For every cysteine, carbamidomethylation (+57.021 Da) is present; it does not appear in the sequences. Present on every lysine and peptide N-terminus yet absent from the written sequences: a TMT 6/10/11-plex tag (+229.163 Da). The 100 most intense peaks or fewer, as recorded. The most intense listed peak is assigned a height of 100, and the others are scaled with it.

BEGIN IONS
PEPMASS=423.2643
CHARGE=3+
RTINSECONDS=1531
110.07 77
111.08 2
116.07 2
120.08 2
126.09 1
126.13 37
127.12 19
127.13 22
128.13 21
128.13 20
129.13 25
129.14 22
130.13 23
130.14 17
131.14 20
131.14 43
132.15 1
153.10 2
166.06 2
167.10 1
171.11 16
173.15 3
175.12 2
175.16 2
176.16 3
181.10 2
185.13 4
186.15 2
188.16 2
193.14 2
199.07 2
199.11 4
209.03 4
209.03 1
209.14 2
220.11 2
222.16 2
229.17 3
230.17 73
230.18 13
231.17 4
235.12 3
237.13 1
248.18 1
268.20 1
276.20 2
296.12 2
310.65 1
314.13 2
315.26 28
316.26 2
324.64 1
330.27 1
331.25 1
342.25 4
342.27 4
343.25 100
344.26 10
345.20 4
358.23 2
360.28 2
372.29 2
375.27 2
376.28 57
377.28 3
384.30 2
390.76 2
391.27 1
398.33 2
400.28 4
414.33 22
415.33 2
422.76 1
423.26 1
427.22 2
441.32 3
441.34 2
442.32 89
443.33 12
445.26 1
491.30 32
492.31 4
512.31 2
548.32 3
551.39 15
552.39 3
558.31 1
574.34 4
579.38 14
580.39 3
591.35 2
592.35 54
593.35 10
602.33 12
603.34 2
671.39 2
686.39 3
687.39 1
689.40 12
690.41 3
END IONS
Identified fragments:
* 376.28 = y1
* 491.30 = y2
* 592.35 = y3
* 689.40 = y4
* 345.20 = y4^2
* 343.25 = b1
* 442.32 = b2
* 579.38 = b3
* 574.34 = y3-H2O
* 671.39 = y4-H2O
* 315.26 = a1
* 414.33 = a2
* 551.39 = a3
* 423.26 = parent^3
* 171.11 = internal PT-CO
* 181.10 = internal PT-H2O
* 199.11 = internal PT
* 209.14 = internal VH-CO
* 235.12 = internal HP
* 237.13 = internal VH
* 296.12 = internal PTD-H2O
* 314.13 = internal PTD
* 110.07 = H immonium
* 230.17 = whole tag
* 126.13 = tag reporter
* 127.12 = tag reporter
* 127.13 = tag reporter
* 128.13 = tag reporter
* 128.13 = tag reporter
* 129.13 = tag reporter
* 129.14 = tag reporter
* 130.13 = tag reporter
* 130.14 = tag reporter
* 131.14 = tag reporter
* 131.14 = tag reporter
* 111.08 = H immonium iso1
* 132.15 = tag reporter iso1
* 231.17 = whole tag iso1
* 316.26 = a1 iso1
* 344.26 = b1 iso1
* 377.28 = y1 iso1
* 415.33 = a2 iso1
* 443.33 = b2 iso1
* 492.31 = y2 iso1
* 552.39 = a3 iso1
* 580.39 = b3 iso1
* 593.35 = y3 iso1
* 690.41 = y4 iso1
Leading candidate: LVHPTDK
How sure: confident
Chemical formula: C52[13C]8H100N12[15N]2O15
Error: +0.7 ppm
Bonds covered: 6 of 6
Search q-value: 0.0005
Observed mass: 1266.771 Da
Residues the ladder does not order: none

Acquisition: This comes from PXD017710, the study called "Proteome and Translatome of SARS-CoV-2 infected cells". The sample was prepared from Homo sapiens. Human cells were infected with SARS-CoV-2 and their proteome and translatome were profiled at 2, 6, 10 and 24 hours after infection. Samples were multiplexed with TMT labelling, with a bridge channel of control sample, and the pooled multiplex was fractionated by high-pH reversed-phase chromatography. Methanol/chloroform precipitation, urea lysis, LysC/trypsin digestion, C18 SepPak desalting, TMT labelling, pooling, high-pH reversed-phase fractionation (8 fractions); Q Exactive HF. Digestion enzyme: trypsin. Run on Q Exactive HF, fragmented with HCD.